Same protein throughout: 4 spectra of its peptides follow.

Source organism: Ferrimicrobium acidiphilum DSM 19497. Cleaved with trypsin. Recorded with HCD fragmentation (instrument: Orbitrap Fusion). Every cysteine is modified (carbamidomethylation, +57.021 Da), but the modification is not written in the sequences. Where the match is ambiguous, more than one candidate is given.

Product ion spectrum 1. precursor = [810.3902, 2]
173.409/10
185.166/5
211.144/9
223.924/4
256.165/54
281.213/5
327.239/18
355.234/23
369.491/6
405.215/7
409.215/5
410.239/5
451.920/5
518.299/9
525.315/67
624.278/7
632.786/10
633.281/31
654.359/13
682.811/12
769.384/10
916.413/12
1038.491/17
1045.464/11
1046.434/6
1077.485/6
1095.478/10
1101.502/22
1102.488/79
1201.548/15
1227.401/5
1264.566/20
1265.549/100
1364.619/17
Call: AALVYGQ[Deamidated]M[Oxidation]DEPPGVR
Probability: 99%
Peak identities: 256.165 = b3; 327.239 = a4; 355.234 = b4; 518.299 = b5; 525.315 = y5; 624.278 = y11-18^2; 633.281 = y11^2; 654.359 = y6; 682.811 = y12^2; 769.384 = y7; 916.413 = y8; 1038.491 = y10-64; 1045.464 = y9; 1095.478 = b10; 1102.488 = y10; 1201.548 = y11-64; 1265.549 = y11; 1364.619 = y12

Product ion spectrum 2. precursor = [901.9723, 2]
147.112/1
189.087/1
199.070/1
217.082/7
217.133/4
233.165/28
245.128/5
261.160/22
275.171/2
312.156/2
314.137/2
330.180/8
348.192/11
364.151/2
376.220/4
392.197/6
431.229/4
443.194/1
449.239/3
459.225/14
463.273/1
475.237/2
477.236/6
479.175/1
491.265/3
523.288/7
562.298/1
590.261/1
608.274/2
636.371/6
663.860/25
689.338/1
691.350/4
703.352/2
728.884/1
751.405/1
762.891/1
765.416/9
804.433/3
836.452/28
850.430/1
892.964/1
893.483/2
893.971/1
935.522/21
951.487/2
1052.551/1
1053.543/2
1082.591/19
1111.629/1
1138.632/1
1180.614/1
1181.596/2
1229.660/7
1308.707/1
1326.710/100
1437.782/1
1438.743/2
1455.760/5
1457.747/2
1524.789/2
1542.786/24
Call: FLSQ[Deamidated]PFFVAEIFTGAK
Probability: 99%
Peak identities: 147.112 = y1; 189.087 = int(SQ[Deamidated]-28); 199.070 = int(SQ[Deamidated]-18); 217.082 = int(SQ[Deamidated]); 217.133 = int(PF-28); 233.165 = a2; 245.128 = int(PF); 261.160 = b2; 275.171 = y3; 314.137 = int(SQ[Deamidated]P); 330.180 = b3-18; 348.192 = b3; 376.220 = y4; 392.197 = int(PFF); 449.239 = a4; 459.225 = b4-18; 477.236 = b4; 491.265 = int(PFFV); 523.288 = y5; 636.371 = y6; 663.860 = y12^2; 691.350 = int(PFFVAE); 703.352 = b6-18; 762.891 = y14-18^2; 765.416 = y7; 836.452 = y8; 892.964 = precursor-18^2; 935.522 = y9; 1082.591 = y10; 1229.660 = y11; 1308.707 = y12-18; 1326.710 = y12; 1455.760 = y13; 1524.789 = y14-18; 1542.786 = y14

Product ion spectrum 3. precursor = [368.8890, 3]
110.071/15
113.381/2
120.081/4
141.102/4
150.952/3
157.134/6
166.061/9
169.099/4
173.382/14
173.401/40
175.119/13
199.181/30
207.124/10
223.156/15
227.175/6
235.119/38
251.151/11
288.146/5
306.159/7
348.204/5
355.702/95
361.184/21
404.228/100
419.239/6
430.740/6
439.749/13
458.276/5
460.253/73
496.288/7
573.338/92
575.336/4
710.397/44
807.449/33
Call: ILAPHIVGER
Probability: 99%
Peak identities: 110.071 = immonium H; 141.102 = int(AP-28); 169.099 = int(AP); 175.119 = y1; 199.181 = a2; 207.124 = int(PH-28); 223.156 = int(HI-28); 227.175 = b2; 235.119 = int(PH); 251.151 = int(HI); 306.159 = int(APH); 348.204 = int(PHI); 355.702 = y6^2; 361.184 = y3; 404.228 = y7^2; 419.239 = int(LAPH); 430.740 = y8-18^2; 439.749 = y8^2; 460.253 = y4; 496.288 = y9^2; 573.338 = y5; 710.397 = y6; 807.449 = y7

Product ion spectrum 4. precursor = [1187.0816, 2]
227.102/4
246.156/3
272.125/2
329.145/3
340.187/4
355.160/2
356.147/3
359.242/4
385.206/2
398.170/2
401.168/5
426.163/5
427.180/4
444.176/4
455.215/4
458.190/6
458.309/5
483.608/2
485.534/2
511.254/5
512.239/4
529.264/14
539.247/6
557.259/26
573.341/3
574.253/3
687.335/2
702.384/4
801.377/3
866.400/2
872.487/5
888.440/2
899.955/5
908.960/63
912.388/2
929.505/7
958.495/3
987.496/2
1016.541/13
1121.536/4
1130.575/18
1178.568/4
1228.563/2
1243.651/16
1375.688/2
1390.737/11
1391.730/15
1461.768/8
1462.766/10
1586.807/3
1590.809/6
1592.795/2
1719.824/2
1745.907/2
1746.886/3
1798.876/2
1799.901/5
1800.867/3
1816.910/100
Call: GDLDGVPEQ[Deamidated]AFLNSGGIEDVLAR
Probability: 98%
Peak identities: 227.102 = int(PE); 246.156 = y2; 272.125 = int(DGV); 356.147 = int(PEQ[Deamidated]); 359.242 = y3; 385.206 = int(LDGV); 401.168 = b4; 427.180 = int(PEQ[Deamidated]A); 455.215 = int(VPEQ[Deamidated]); 458.190 = b5; 458.309 = y4; 529.264 = a6; 539.247 = b6-18; 557.259 = b6; 573.341 = y5; 574.253 = int(PEQ[Deamidated]AF); 687.335 = int(PEQ[Deamidated]AFL); 702.384 = y6; 872.487 = y8; 899.955 = y17-18^2; 908.960 = y17^2; 912.388 = b9; 929.505 = y9; 958.495 = y18^2; 1016.541 = y10; 1130.575 = y11; 1178.568 = precursor-17^2; 1390.737 = y13; 1391.730 = y13 isotope; 1461.768 = y14; 1462.766 = y14 isotope; 1590.809 = y15; 1799.901 = y17-17; 1816.910 = y17

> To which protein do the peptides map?
ATP synthase subunit beta (atpD1, A0A0D8FYN2).

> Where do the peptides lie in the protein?
AALVYGQMDEPPGVR (222-236), ILAPHIVGER (364-373), FLSQPFFVAEIFTGAK (420-435), GDLDGVPEQAFLNSGGIEDVLAR (454-476).

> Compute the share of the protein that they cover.
64 of the 482 residues, or 13%.